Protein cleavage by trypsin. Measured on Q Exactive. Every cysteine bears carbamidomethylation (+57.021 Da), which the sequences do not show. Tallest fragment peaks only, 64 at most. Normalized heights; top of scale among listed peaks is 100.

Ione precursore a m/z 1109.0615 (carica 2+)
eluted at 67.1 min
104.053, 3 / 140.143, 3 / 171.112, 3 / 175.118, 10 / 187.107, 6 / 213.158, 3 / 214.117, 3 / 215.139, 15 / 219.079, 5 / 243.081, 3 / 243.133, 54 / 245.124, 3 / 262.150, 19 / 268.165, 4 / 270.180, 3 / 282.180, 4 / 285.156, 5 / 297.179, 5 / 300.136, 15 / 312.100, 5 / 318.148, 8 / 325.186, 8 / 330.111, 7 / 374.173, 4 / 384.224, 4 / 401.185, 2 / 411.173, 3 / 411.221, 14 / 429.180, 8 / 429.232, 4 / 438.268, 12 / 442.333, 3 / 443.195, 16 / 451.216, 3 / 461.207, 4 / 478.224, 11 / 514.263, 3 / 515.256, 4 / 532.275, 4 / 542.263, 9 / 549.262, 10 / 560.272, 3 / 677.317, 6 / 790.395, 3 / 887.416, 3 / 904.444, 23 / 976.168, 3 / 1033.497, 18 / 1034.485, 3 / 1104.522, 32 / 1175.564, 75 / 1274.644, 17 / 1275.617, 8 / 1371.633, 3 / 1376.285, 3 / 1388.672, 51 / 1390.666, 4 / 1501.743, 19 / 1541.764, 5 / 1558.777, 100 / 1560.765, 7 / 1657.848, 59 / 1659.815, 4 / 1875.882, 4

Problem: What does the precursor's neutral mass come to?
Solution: Take the m/z, subtract 1.00728, multiply what remains by 2, and you get 2216.108 Da.

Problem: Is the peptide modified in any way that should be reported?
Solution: No, none to report.

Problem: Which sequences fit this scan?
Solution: LEMSVVGINVAAENLQASESR
Confidence: 99%

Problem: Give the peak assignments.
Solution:
ion	m/z
M immonium	104.053
internal-GI	171.112
y1	175.118
internal-SV	187.107
internal-NV	214.117
a2	215.139
internal-MS	219.079
b2	243.133
y2-NH3	245.124
y2	262.150
internal-VGI	270.180
internal-GIN	285.156
internal-MSV-H2O	300.136
internal-MSV	318.148
b3	374.173
internal-VGIN	384.224
b4-H2O	443.195
b4	461.207
y4	478.224
a5	532.275
b5-H2O	542.263
y5	549.262
b5	560.272
y6	677.317
y7	790.395
y8-NH3	887.416
y8	904.444
y9	1033.497
y10	1104.522
y11	1175.564
y13-NH3	1371.633
y13	1388.672
y14	1501.743
y15-NH3	1541.764
y15	1558.777
y16	1657.848

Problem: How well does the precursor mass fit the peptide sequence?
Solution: Theoretical m/z 1109.0626; mass error -1.0 ppm.

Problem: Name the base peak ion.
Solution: The signal at m/z 1558.777 is annotated y15: the last 15 residues (GINVAAENLQASESR), charge 1+.

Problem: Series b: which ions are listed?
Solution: b2, b3, b4 and b5.